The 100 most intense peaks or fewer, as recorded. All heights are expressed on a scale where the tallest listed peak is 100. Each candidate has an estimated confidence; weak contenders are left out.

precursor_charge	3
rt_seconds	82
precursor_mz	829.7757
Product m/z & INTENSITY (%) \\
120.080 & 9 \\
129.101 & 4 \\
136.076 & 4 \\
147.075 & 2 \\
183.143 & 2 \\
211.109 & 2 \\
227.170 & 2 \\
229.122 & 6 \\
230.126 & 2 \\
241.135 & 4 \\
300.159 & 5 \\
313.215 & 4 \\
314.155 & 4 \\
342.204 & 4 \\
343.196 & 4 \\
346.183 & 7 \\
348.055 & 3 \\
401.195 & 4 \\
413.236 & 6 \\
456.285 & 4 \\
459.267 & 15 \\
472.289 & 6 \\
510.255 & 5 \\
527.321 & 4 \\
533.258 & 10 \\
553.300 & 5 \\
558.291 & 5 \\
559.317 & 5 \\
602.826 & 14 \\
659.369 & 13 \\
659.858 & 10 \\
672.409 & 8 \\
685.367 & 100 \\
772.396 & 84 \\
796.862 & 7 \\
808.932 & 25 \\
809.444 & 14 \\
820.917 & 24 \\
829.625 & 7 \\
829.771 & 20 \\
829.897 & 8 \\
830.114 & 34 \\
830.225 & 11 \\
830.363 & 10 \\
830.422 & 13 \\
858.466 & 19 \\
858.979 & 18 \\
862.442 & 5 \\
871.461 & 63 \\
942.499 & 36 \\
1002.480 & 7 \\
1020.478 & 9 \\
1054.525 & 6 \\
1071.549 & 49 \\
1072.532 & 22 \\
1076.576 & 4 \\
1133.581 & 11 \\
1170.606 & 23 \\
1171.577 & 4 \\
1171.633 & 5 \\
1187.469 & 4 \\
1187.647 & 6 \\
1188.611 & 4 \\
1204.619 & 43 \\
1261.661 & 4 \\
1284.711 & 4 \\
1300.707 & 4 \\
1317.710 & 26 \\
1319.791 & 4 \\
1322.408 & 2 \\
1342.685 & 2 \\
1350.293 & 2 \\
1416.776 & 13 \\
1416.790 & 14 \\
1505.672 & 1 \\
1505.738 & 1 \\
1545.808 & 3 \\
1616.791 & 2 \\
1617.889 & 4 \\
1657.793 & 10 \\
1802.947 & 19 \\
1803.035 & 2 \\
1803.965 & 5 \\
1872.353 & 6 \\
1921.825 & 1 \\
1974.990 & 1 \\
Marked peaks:
imm Y: 136.076
int IVE: 342.204
b3: 343.196
y3: 346.183
b4: 456.285
y4: 459.267
b10-H2O²⁺: 558.291
b11²⁺: 602.826
b12²⁺: 659.369
y6: 685.367
y7: 772.396
b15²⁺: 808.932
precursor³⁺: 829.771
b16²⁺: 858.466
b7: 862.442
y8: 871.461
y9: 942.499
b9-H2O: 1002.480
y10-NH3: 1054.525
y10: 1071.549
b10: 1133.581
y11: 1170.606
y22-NH3²⁺: 1171.577
b11: 1204.619
b12: 1317.710
b13: 1416.776
b14: 1545.808
b17: 1802.947
b17 13C: 1803.965
Assignment: KVDLYENGTIAIVEAVSPELGNR
Confidence: 99%
Elemental formula: C109H179N29O37
Precursor error: +1.4 ppm
Matched intensity: 63%
Bonds covered: 13 of 22
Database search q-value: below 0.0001
Stretches of unproven order: K1-D3, Y5-N7, G8-I10, P18-E19, G21-R23

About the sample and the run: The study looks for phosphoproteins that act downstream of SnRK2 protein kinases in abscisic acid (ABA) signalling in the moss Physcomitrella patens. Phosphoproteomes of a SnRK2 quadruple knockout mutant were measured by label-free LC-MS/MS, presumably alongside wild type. Sample details: organism: Physcomitrella patens. Proteins were subjected to digestion with trypsin. The peptides were measured on TripleTOF 5600.